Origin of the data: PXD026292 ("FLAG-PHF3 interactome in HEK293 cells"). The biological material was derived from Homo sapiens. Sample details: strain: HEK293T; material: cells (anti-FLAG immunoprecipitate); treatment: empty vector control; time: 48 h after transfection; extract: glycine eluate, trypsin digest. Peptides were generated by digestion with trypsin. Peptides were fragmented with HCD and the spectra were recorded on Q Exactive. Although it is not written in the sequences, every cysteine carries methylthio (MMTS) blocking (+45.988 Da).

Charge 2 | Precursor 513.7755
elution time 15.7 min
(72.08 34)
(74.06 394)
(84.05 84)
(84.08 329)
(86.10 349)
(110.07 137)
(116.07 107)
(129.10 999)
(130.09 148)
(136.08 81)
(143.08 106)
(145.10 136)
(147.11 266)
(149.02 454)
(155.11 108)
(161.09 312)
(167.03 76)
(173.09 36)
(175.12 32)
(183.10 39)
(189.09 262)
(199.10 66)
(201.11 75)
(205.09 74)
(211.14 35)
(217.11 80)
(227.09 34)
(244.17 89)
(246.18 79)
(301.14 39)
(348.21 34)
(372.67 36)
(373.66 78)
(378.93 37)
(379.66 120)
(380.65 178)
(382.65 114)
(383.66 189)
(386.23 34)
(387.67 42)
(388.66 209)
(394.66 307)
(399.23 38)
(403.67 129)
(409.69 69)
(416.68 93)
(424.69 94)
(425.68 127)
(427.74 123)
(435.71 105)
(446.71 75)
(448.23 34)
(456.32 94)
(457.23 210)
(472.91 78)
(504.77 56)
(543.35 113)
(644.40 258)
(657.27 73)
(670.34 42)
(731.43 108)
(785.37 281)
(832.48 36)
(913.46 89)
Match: no reliable match